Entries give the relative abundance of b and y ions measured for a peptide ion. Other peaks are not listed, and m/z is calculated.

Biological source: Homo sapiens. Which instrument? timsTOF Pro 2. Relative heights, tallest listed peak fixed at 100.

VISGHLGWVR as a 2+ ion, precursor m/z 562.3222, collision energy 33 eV
(274.19 47) [y_2]
(460.27 41) [y_3]
(494.27 37) [b_5]
(517.29 39) [y_4]
(607.36 51) [b_6]
(630.37 70) [y_5]
(664.38 29) [b_7]
(767.43 23) [y_6]
(824.45 51) [y_7]
(911.48 100) [y_8]
(949.53 40) [b_9]
(1024.57 35) [y_9]

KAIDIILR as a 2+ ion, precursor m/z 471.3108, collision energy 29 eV
(313.22 58) [b_3]
(401.29 44) [y_3]
(428.25 56) [b_4]
(514.37 50) [y_4]
(629.40 54) [y_5]
(654.42 41) [b_6]
(742.48 100) [y_6]
(813.52 44) [y_7]

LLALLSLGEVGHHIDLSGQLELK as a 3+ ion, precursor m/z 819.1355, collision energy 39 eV
(227.18 94) [b_2]
(298.21 94) [b_3]
(344.21 61) [y_6^2]
(411.30 95) [b_4]
(524.38 98) [b_5]
(611.41 48) [b_6]
(670.89 31) [b_13^2]
(687.40 66) [y_6]
(695.38 12) [y_12^2]
(723.89 76) [y_13^2]
(724.50 77) [b_7]
(727.43 69) [b_14^2]
(837.94 64) [y_15^2]
(866.45 92) [y_16^2]
(887.52 100) [y_8]
(923.00 33) [y_17^2]
(966.51 57) [y_18^2]
(1002.55 56) [y_9]
(1023.05 62) [y_19^2]
(1034.08 82) [b_20^2]
(1066.65 88) [b_11]
(1079.60 61) [y_20^2]
(1115.12 76) [y_21^2]
(1115.63 67) [y_10]
(1252.69 12) [y_11]

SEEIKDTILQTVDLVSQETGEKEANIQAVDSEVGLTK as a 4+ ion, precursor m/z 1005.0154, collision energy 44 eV
(515.28 36) [b_9^2]
(579.31 70) [b_10^2]
(587.30 62) [b_5]
(787.41 21) [y_15^2]
(842.95 100) [b_15^2]
(848.44 34) [y_8]
(916.46 47) [b_8]
(947.50 64) [y_9]
(995.01 9) [y_19^2]
(1146.60 36) [y_11]
(1157.60 26) [b_10]
(1322.66 80) [b_24^2]
(1472.75 37) [b_13]
(1535.77 69) [b_28^2]

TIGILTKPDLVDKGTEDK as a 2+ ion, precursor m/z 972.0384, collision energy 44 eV
(498.33 92) [b_5]
(677.35 100) [y_6]
(727.47 76) [b_7]
(1004.53 16) [y_9]
(1216.61 9) [y_11]
(1445.75 58) [y_13]

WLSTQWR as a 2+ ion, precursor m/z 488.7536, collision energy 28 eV
(300.17 53) [b_2]
(361.20 43) [y_2]
(489.26 20) [y_3]
(590.30 52) [y_4]
(616.31 32) [b_5]
(677.34 100) [y_5]
(790.42 43) [y_6]

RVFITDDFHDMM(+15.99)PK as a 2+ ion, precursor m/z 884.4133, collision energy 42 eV
(617.38 43) [b_5]
(637.27 21) [y_5]
(847.43 38) [b_7]
(921.40 100) [y_7]
(1036.42 18) [y_8]

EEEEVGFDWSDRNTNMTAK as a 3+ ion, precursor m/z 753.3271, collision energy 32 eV
(259.09 38) [b_2]
(517.18 42) [b_4]
(569.27 74) [y_10^2]
(616.25 85) [b_5]
(662.31 48) [y_11^2]
(719.82 66) [y_12^2]
(793.36 90) [y_13^2]
(821.87 88) [y_14^2]
(871.40 100) [y_15^2]
(935.92 40) [y_16^2]
(1000.44 48) [y_17^2]
(1064.97 60) [y_18^2]

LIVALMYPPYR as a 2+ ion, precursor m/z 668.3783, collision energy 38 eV
(227.18 36) [b_2]
(326.24 46) [b_3]
(397.28 37) [b_4]
(435.24 60) [y_3]
(510.36 31) [b_5]
(532.29 100) [y_4]
(695.35 58) [y_5]
(826.39 61) [y_6]
(939.48 53) [y_7]
(1010.51 39) [y_8]
(1109.58 51) [y_9]

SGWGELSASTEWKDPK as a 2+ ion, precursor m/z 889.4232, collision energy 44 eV
(244.17 100) [y_2]
(487.29 67) [y_4]
(673.37 54) [y_5]
(875.39 47) [b_9]
(990.49 45) [y_8]
(1105.48 54) [b_11]
(1148.56 99) [y_10]
(1261.64 52) [y_11]
(1447.71 14) [y_13]